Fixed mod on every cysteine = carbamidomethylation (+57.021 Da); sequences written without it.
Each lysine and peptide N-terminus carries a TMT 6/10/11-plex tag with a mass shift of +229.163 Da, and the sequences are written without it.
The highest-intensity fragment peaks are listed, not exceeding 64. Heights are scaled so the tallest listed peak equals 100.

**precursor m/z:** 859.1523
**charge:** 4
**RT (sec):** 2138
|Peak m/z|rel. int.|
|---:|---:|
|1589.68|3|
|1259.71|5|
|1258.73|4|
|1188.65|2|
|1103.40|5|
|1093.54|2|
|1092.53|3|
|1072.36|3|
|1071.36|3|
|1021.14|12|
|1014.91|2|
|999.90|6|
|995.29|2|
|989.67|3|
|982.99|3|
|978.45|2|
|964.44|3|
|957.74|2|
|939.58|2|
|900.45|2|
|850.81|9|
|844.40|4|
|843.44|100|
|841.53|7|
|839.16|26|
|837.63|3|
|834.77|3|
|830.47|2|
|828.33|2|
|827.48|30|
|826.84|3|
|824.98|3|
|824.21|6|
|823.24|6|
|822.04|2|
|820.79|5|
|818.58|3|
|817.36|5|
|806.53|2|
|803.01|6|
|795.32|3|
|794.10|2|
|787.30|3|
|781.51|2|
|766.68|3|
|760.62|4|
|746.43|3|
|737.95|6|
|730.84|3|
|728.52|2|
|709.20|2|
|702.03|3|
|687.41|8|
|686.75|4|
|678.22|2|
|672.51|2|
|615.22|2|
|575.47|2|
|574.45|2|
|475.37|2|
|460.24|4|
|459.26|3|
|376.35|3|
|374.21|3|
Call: LLVSM(ox)CQGNRDENQSINHQM(ox)AQEDAQR
Certainty: 90%
Modifications: oxidation on M5 and oxidation on M20; Formula: C133[13C]4H226N45[15N]O51S3; Mass error: +0.8 ppm; Explained intensity: 16%; Bond coverage: 6 of 26; Protein: Annexin A7 (ANXA7, P20073); Residues: 322-348; Organism: Homo sapiens; Observed mass: 3432.580 Da; Order not shown by the fragments: L1-S15, I16-H18, Q22-D24, A25-R27
Matched peaks:
y3	374.21
y6	746.43
y7	817.36
y8	964.44
y9	1092.53
b15++	989.67
b24+++	1021.14
y14-H2O++	827.48

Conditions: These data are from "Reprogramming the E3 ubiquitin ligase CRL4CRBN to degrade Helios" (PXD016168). The biological source of the sample is Homo sapiens. Experimental condition: run type: fraction series; strain: Jurkat; material: cells; health: T-cell acute lymphoblastic leukemia cell line; time: 4 hours; tmt channels: vehicle (DMSO) x3, ALV1 1 µM, ALV2 1 µM; fraction: 13. The protease here was trypsin. Which instrument and fragmentation? Orbitrap Fusion Lumos and CID. The fragment scans are low resolution (about ±0.5 m/z).